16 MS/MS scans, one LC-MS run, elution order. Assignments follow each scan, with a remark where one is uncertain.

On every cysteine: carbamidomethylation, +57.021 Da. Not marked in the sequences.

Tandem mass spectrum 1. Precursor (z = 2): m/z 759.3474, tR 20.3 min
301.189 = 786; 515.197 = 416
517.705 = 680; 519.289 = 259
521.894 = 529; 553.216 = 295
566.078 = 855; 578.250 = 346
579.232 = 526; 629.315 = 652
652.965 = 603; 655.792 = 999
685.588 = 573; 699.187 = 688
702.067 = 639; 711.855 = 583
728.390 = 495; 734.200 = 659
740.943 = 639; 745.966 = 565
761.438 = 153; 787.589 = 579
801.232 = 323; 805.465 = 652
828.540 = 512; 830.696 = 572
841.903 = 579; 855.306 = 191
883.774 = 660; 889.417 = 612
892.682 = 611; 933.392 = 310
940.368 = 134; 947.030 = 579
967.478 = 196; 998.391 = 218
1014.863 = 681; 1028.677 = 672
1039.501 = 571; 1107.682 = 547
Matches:
1) EEM[Oxidation]QQQVAAGEPGK: toss-up, 60%
Labelled peaks:
301.189 y3+
629.315 y7+
728.390 y8+
967.478 y10-NH3+

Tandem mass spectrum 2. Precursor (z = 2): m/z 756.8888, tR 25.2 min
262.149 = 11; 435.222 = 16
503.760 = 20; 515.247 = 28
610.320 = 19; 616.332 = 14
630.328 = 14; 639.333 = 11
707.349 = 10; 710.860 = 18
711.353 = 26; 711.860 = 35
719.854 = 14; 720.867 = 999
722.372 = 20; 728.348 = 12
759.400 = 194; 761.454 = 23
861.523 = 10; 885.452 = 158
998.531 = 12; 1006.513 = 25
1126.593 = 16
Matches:
1) ISGEQLPQQSGNVR: toss-up, 60%
Labelled peaks:
515.247 b5+
610.320 b6-H2O+
885.452 y8+
998.531 y9+
1126.593 y10+

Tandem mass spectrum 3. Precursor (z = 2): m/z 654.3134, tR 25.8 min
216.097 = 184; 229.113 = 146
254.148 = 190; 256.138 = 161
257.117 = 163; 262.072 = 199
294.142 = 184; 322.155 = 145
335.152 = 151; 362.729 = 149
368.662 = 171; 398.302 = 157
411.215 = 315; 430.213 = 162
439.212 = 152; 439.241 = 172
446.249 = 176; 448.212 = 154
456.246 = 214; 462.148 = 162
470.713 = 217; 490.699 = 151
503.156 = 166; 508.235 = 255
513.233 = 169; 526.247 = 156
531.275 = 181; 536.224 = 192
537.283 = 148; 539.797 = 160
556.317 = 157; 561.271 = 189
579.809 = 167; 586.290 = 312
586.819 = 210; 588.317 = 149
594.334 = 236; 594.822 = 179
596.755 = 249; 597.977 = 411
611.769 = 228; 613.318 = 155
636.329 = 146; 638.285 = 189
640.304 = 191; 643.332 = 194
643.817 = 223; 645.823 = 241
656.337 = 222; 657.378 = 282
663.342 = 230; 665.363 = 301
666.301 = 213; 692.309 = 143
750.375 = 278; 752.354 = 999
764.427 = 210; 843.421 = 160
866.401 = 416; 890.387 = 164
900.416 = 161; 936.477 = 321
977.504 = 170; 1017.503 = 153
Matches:
1) GQDADGVAFQTAK: very likely, 90%
Labelled peaks:
594.334 y5+
665.363 y6+
764.427 y7+
936.477 y9+

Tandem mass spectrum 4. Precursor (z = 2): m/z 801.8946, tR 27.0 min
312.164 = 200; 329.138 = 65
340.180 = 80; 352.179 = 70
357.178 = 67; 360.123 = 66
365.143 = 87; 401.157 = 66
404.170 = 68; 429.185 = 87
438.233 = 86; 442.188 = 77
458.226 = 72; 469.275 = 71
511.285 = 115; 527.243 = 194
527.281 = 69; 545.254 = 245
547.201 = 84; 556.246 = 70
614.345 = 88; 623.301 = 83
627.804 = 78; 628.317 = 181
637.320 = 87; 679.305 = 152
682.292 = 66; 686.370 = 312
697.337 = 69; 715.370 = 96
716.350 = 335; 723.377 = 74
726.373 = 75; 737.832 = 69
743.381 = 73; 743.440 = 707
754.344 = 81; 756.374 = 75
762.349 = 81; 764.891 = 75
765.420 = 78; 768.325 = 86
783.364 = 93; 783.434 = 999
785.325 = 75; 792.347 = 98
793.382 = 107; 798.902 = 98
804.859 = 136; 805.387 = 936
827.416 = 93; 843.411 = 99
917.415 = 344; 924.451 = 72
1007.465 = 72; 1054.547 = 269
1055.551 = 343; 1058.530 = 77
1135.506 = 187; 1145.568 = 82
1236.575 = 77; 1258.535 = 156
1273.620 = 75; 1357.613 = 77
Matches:
1) DTLQSEKDPEDVVK: very likely, 90%
Labelled peaks:
458.226 b4+
527.243 b5-H2O+
545.254 b5+
628.317 y11-H2O++
637.320 y11++
679.305 b12++
686.370 y6+
793.382 p-NH3++
917.415 b8+
1058.530 y9+
1145.568 y10+
1258.535 b11+
1273.620 y11+
1357.613 b12+

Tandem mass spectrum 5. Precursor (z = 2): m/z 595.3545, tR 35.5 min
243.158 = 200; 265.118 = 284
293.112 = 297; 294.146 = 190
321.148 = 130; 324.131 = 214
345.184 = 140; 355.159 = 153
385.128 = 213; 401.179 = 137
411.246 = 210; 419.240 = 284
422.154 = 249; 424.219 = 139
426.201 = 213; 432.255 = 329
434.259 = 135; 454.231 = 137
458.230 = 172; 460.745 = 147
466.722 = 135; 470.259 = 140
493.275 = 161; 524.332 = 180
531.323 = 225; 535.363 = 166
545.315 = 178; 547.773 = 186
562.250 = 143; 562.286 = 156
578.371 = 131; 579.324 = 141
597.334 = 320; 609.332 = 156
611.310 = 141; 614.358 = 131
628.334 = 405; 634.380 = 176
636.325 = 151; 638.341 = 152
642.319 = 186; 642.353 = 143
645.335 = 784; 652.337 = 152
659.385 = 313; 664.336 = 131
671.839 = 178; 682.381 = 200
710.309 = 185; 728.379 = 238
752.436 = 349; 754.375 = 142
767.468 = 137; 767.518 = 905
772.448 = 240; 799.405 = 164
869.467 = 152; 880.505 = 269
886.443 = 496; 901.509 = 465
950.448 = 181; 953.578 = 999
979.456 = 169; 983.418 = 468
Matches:
1) VHGEPLLGVIR: toss-up, 60%
Labelled peaks:
767.518 y7+
953.578 y9+

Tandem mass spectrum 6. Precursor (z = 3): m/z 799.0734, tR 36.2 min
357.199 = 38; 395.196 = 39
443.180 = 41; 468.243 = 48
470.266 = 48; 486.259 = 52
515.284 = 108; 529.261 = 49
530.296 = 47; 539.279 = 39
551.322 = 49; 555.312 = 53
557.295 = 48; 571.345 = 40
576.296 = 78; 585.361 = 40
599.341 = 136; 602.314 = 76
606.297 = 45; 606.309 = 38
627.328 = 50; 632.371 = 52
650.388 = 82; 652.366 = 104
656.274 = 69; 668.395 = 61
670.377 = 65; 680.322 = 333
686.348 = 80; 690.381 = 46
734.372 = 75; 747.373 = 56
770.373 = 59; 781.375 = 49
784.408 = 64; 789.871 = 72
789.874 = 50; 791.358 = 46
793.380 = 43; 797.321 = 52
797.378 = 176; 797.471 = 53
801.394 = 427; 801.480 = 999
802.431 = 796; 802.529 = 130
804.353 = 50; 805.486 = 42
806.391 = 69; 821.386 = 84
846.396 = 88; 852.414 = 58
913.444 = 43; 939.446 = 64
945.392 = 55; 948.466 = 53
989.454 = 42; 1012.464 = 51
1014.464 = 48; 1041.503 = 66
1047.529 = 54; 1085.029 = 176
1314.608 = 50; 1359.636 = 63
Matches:
1) ILSGQAAIGSETVQTSPIENDHK: very likely, 90%
Labelled peaks:
821.386 y15++
852.414 y7+
913.444 y17++
939.446 y8+
1041.503 y20++

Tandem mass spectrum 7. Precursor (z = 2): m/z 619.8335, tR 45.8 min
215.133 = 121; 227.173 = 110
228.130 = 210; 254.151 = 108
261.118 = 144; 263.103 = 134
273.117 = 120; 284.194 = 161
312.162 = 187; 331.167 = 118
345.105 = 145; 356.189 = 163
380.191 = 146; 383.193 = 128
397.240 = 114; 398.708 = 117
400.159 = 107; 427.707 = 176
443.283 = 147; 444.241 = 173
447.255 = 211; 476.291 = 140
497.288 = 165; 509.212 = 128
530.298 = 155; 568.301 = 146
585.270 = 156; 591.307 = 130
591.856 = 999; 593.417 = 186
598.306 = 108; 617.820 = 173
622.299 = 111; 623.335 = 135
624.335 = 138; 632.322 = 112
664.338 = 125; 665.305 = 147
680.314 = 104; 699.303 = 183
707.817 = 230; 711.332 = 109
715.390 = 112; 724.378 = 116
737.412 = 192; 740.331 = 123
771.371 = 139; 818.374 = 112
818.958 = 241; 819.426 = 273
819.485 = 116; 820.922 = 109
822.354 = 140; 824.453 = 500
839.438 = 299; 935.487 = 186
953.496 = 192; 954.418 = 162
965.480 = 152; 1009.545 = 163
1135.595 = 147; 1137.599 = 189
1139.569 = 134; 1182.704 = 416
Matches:
1) SVVESIGSFVSK: very likely, 90%
Labelled peaks:
624.335 y6+
737.412 y7+
824.453 y8+
935.487 y9-H2O+
953.496 y9+

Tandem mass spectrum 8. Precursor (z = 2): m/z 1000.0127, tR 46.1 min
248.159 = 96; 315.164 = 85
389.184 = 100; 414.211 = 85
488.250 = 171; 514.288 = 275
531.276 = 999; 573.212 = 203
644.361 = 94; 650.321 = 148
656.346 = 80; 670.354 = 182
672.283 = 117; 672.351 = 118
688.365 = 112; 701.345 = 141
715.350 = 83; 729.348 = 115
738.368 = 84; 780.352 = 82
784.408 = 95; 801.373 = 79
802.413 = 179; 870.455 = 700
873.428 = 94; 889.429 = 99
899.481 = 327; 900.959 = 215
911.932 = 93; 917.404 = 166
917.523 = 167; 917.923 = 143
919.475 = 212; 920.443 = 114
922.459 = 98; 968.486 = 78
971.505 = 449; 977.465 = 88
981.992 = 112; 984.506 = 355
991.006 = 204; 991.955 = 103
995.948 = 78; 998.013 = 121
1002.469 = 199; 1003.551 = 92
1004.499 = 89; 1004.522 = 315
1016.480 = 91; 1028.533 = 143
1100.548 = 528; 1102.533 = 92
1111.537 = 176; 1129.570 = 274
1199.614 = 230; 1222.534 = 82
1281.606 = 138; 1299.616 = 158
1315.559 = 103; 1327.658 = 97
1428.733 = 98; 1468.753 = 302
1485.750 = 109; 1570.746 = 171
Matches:
1) VVDLSGTQVETPELPADTK: near certain, 99%
Labelled peaks:
248.159 y2+
514.288 b5+
531.276 y5+
644.361 y6+
672.351 b7+
870.455 y8+
899.481 b9+
971.505 y9+
991.006 p-H2O++
1028.533 b10+
1100.548 y10+
1129.570 b11+
1199.614 y11+
1327.658 y12+
1428.733 y13+
1468.753 b14+
1485.750 y14+

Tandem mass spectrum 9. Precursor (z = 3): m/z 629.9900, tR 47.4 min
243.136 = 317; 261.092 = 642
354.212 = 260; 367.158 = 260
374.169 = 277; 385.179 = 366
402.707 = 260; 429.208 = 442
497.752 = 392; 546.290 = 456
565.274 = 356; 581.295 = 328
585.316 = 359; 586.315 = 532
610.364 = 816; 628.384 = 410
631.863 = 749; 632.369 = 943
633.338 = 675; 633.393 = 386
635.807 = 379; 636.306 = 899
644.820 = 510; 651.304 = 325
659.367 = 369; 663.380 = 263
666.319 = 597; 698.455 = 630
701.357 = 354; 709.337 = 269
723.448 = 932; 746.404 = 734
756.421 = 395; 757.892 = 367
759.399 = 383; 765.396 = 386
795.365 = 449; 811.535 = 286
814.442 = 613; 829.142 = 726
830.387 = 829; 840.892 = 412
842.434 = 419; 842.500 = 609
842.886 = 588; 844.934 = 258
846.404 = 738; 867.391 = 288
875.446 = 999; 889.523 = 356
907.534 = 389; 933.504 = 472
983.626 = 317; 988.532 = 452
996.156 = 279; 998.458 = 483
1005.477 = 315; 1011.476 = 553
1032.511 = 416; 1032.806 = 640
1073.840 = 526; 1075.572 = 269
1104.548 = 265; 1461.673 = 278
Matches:
1) MELLLQQSVGHAESAFK: very likely, 90%
Labelled peaks:
261.092 b2+
374.169 b3+
581.295 y5+
586.315 y16+++
635.807 y12-H2O++
636.306 y12-NH3++
644.820 y12++
701.357 y13++
757.892 y14++
814.442 y15++
846.404 y8+
1032.511 y10+

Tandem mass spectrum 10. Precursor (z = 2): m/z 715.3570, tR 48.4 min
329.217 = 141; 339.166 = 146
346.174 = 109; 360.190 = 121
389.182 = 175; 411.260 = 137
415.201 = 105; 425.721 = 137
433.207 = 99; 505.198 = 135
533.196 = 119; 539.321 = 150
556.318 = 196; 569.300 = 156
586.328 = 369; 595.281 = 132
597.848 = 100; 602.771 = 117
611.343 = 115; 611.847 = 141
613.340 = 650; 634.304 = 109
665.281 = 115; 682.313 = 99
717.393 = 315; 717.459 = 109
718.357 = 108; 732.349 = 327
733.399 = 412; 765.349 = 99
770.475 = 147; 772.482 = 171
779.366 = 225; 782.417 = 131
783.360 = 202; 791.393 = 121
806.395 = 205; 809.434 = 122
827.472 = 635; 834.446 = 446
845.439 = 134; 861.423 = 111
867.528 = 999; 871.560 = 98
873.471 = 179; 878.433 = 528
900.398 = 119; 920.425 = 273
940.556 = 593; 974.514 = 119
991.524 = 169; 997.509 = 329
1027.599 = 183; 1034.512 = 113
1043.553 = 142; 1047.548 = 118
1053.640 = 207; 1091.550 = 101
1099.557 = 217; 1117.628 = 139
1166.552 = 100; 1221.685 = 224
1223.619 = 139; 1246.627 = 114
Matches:
1) SPFTYTFPVASGR: very likely, 90%
Labelled peaks:
415.201 b4-H2O+
433.207 b4+
569.300 y6-NH3+
586.328 y6+
733.399 y7+
834.446 y8+
997.509 y9+

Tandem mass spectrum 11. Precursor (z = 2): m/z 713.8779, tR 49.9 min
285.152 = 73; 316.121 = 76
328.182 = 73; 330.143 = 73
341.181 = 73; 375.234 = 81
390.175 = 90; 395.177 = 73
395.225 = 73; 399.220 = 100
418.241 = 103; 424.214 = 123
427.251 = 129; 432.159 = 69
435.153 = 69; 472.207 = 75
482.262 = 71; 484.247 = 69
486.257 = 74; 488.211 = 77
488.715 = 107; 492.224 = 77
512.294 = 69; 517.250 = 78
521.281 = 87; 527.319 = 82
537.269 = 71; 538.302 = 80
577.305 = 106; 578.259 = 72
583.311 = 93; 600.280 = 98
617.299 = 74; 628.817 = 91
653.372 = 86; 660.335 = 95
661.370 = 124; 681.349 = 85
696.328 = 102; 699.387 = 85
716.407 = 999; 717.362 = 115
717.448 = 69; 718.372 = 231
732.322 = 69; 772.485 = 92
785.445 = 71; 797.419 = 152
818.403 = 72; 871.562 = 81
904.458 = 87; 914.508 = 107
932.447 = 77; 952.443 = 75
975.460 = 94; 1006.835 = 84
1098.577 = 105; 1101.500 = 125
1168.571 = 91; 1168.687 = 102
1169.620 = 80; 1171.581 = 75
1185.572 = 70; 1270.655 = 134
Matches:
1) GVTAGMIHWLVDK: very likely, 90%
Labelled peaks:
399.220 y6++
517.250 b6+
521.281 y8++
583.311 b11++
797.419 y6+
1098.577 y9+
1169.620 y10+
1270.655 y11+

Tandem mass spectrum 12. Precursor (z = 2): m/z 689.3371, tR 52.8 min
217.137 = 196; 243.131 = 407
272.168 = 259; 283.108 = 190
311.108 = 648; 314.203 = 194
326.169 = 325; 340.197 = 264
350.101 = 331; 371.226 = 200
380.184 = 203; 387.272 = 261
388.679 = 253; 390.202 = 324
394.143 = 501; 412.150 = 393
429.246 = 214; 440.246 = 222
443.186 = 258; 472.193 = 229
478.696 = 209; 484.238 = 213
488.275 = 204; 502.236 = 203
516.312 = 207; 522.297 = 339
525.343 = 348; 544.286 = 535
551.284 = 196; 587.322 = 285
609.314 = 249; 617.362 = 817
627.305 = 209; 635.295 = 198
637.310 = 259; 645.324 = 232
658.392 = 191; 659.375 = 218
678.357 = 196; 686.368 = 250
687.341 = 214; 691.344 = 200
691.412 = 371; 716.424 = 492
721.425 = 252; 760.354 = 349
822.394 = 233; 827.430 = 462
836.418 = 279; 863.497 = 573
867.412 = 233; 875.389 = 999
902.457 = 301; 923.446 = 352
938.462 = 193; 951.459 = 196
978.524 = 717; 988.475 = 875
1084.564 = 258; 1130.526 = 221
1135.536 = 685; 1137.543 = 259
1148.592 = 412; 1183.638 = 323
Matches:
1) IEFLDTDGGPWK: very likely, 90%
Labelled peaks:
243.131 b2+
390.202 b3+
544.286 y5+
760.354 y7+
875.389 y8+
988.475 y9+
1135.536 y10+

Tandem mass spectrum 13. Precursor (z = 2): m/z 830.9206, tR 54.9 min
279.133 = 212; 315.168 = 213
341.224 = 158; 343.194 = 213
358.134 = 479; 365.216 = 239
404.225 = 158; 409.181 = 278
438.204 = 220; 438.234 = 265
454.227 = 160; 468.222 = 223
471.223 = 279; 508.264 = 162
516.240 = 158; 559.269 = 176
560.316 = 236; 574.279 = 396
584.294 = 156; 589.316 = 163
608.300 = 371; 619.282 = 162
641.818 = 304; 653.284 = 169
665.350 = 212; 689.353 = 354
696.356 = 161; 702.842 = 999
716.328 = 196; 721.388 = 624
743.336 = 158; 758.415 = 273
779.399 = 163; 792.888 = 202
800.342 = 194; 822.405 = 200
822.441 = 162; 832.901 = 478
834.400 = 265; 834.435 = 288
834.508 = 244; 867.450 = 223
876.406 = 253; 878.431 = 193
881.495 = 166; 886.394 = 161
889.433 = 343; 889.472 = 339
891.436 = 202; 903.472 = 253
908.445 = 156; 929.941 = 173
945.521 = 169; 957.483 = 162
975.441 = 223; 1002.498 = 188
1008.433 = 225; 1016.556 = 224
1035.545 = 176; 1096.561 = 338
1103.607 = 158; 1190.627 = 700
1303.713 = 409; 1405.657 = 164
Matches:
1) NNEISSLNSLLEEAK: very likely, 90%
Labelled peaks:
358.134 b3+
471.223 b4+
589.316 y5+
822.405 p-NH3++
903.472 y8+
1016.556 y9+
1103.607 y10+
1190.627 y11+
1303.713 y12+

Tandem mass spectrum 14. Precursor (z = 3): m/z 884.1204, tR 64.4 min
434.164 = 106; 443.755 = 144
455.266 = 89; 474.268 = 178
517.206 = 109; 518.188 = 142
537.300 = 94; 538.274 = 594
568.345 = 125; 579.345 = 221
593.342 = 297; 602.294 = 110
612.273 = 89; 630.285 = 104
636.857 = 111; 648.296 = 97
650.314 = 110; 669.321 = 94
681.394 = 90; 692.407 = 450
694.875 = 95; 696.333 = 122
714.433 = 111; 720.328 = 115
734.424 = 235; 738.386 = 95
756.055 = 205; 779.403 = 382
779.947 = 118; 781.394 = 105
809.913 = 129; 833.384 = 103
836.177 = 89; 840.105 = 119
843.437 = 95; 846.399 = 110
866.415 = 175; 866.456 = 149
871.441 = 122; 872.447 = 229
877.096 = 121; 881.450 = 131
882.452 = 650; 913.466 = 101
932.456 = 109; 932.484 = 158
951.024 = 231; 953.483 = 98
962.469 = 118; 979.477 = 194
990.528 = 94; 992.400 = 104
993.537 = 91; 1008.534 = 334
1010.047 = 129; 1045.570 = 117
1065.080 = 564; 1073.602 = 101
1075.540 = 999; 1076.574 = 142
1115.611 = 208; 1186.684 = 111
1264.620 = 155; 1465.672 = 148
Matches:
1) LLSHQLPPWLSDSTPDEFIEAVR: very likely, 90%
Labelled peaks:
443.755 b8++
474.268 y4+
538.274 y9++
593.342 b10++
636.857 b11++
692.407 b6+
696.333 int PPWLSD
734.424 y6+
779.403 b14-H2O++
1075.540 y9+
1465.672 y13+

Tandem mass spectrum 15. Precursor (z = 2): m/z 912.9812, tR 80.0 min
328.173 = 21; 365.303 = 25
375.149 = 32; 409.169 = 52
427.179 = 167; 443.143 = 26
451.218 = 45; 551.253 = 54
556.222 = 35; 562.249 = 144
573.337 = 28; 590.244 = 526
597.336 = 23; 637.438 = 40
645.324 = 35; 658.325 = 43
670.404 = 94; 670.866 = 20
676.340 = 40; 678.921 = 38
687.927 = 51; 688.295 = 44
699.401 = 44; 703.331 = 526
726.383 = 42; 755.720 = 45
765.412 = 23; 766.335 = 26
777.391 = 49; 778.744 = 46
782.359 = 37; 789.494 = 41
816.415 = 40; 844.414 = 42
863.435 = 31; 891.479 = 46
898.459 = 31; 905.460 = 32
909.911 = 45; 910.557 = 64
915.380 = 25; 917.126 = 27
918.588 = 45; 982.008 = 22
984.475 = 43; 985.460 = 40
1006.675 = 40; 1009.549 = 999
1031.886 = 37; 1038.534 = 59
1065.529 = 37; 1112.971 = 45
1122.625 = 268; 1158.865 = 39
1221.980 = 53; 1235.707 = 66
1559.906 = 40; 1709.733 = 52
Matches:
1) [Gln->pyro-Glu]-QLSDYIIPAMLEALHK: very likely, 90%
Labelled peaks:
409.169 b4-H2O+
427.179 b4+
562.249 a5+
590.244 b5+
597.336 y5+
703.331 b6+
816.415 b7+
1009.549 y9+
1122.625 y10+
1235.707 y11+

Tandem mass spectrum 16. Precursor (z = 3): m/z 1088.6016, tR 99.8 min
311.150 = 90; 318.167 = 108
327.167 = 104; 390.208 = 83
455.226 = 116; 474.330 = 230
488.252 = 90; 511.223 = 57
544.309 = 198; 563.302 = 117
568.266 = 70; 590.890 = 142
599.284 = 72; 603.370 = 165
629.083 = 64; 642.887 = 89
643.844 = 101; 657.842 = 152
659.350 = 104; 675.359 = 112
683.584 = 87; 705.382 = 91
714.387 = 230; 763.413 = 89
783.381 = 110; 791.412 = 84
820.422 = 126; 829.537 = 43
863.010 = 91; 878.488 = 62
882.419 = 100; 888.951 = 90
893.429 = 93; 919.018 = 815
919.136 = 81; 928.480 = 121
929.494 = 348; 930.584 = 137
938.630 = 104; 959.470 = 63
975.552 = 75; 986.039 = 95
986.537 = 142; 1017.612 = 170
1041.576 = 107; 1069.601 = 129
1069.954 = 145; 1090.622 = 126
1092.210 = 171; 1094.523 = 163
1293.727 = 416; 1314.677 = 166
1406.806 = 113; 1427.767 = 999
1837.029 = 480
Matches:
1) ATLSALHAYLSWIPLGYIFESTLLETLLK: very likely, 90%
Labelled peaks:
474.330 y4+
544.309 int PLGYI
603.370 y5+
657.842 b12++
705.382 b13-H2O++
714.387 b13++
829.537 y7+
919.018 y16++
928.480 b9+
929.494 b17++
930.584 y8+
975.552 y17++
986.039 b18++
986.537 b18++ isotope
1017.612 y9+
1041.576 b10+
1293.727 y11+
1314.677 b12+
1406.806 y12+
1427.767 b13+
1837.029 y16+

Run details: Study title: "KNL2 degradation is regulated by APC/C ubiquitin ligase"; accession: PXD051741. Sample source (organism): Arabidopsis thaliana. The protease here was trypsin. Acquired on maXis.